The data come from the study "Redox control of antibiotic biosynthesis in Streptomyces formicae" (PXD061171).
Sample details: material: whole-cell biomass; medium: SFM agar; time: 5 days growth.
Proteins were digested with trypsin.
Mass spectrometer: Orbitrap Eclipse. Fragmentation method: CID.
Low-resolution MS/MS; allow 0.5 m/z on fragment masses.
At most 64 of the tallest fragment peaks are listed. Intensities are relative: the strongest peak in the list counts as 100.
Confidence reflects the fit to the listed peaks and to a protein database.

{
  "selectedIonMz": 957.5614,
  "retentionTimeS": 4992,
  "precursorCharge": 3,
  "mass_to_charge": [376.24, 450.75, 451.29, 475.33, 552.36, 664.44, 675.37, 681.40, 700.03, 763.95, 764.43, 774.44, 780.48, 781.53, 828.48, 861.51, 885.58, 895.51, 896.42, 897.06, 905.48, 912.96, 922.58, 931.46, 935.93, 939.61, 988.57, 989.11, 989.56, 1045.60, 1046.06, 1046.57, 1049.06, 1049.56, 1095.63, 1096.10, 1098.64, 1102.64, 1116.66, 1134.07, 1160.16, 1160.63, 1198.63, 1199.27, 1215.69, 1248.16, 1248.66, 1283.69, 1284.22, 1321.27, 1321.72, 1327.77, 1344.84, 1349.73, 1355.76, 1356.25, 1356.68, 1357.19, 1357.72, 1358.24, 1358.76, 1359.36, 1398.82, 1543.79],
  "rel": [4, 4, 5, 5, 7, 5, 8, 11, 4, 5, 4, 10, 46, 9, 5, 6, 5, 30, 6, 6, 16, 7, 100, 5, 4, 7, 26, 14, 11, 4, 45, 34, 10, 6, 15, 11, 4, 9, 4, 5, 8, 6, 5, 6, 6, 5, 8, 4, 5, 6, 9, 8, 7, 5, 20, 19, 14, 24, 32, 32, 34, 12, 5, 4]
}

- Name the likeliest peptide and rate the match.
  [TMTpro]-AVEAVSGALLEQAK[TMTpro]DVETK[TMTpro] (very high, 99%)

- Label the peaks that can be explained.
  b1 = 376.24; y1 = 451.29; b2 = 475.33; y2 = 552.36; b4 = 675.37; y3 = 681.40; b5 = 774.44; y4 = 780.48; y4+i = 781.53; y9^2 = 828.48; b6 = 861.51; y5 = 895.51; y5+i = 896.42; b14^2 = 988.57; b15^2 = 1046.06; y14^2 = 1049.06; b16^2 = 1095.63; y15^2 = 1098.64; b9 = 1102.64; y16^2 = 1134.07; b17^2 = 1160.16; y17^2 = 1198.63; b10 = 1215.69; y18^2 = 1248.16; y6 = 1327.77; b11 = 1344.84; y7 = 1398.82; b13 = 1543.79